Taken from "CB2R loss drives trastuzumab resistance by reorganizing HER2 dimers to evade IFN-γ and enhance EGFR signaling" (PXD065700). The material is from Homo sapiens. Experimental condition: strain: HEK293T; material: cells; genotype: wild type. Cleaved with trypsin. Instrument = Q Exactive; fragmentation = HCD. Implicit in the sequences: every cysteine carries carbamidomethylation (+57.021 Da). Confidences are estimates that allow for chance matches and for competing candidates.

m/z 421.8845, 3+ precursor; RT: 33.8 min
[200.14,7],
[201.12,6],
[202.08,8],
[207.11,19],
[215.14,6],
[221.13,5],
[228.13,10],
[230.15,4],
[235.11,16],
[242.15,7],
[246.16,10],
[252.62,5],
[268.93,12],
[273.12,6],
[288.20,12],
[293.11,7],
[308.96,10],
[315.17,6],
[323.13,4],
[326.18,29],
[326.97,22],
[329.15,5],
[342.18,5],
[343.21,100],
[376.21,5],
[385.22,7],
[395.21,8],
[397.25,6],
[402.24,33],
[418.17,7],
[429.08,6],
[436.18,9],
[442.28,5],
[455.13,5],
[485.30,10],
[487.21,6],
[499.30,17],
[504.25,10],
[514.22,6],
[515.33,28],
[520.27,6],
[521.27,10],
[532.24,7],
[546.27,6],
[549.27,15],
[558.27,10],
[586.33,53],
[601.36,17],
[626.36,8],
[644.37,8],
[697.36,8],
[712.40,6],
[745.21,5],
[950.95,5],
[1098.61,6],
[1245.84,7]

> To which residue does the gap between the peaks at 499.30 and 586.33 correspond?
The gap is 87.03, which matches serine (S), residue mass 87.03.

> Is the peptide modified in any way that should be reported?
No.

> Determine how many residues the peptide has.
The peptide has 12 residues.

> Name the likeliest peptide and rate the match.
YASNLESGVPAR (99%)

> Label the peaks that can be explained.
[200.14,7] internal NL-CO,
[201.12,6] unassigned,
[202.08,8] internal SN,
[207.11,19] a2,
[215.14,6] unassigned,
[221.13,5] unassigned,
[228.13,10] internal NL,
[230.15,4] unassigned,
[235.11,16] b2,
[242.15,7] unassigned,
[246.16,10] y2,
[252.62,5] unassigned,
[268.93,12] unassigned,
[273.12,6] internal ASN,
[288.20,12] unassigned,
[293.11,7] unassigned,
[308.96,10] unassigned,
[315.17,6] internal SNL,
[323.13,4] unassigned,
[326.18,29] y3-NH3,
[326.97,22] unassigned,
[329.15,5] unassigned,
[342.18,5] unassigned,
[343.21,100] y3,
[376.21,5] unassigned,
[385.22,7] unassigned,
[395.21,8] unassigned,
[397.25,6] unassigned,
[402.24,33] unassigned,
[418.17,7] b4-H2O,
[429.08,6] unassigned,
[436.18,9] b4,
[442.28,5] y4,
[455.13,5] unassigned,
[485.30,10] unassigned,
[487.21,6] unassigned,
[499.30,17] y5,
[504.25,10] unassigned,
[514.22,6] unassigned,
[515.33,28] unassigned,
[520.27,6] unassigned,
[521.27,10] a5,
[532.24,7] b5-NH3,
[546.27,6] unassigned,
[549.27,15] b5,
[558.27,10] unassigned,
[586.33,53] y6,
[601.36,17] unassigned,
[626.36,8] unassigned,
[644.37,8] unassigned,
[697.36,8] y7-H2O,
[712.40,6] unassigned,
[745.21,5] unassigned,
[950.95,5] unassigned,
[1098.61,6] unassigned,
[1245.84,7] unassigned